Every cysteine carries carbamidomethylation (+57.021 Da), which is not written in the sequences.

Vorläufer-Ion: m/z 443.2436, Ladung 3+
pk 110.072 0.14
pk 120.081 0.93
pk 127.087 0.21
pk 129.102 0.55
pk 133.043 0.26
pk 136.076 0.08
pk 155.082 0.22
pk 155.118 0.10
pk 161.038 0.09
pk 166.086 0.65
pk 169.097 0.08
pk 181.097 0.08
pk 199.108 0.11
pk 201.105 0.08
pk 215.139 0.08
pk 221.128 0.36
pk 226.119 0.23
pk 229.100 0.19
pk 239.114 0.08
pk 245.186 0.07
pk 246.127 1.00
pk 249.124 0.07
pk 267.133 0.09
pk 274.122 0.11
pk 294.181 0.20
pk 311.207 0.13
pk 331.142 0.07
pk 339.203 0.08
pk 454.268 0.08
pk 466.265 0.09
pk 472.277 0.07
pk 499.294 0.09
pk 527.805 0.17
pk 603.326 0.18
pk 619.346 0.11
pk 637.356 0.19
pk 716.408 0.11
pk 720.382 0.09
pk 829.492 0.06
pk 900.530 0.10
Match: CLGPALIHTAKF - almost certain, 99%
Formula: C61H98N16O15S | Monoisotopic mass: 1326.7118 Da | Share of listed intensity explained: 66% | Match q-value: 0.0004 | Protein match: Succinate dehydrogenase cytochrome b560 subunit, mitochondrial (SDHC, Q99643)
Matched peaks: 110.072 immonium H | 120.081 immonium F | 127.087 GP-CO internal | 133.043 a1 | 155.082 GP internal | 166.086 y1 | 169.097 PA internal | 226.119 GPA internal | 239.114 HT internal | 246.127 a2 | 274.122 b2 | 294.181 y2 | 331.142 b3 | 339.203 LGPA internal | 466.265 y4 | 499.294 y9^2 | 527.805 y10^2 | 603.326 y5 | 716.408 y6 | 829.492 y7 | 900.530 y8

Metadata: Organism of origin: Homo sapiens. The sample: material: prefrontal cortex, sarkosyl-insoluble filament extract; clinical group: FTLD-TDP type C; extract: sarkosyl-insoluble, chymotrypsin digest; fraction: 3. Protease for the digest: chymotrypsin. MS/MS on Q Exactive Plus, fragmentation by HCD.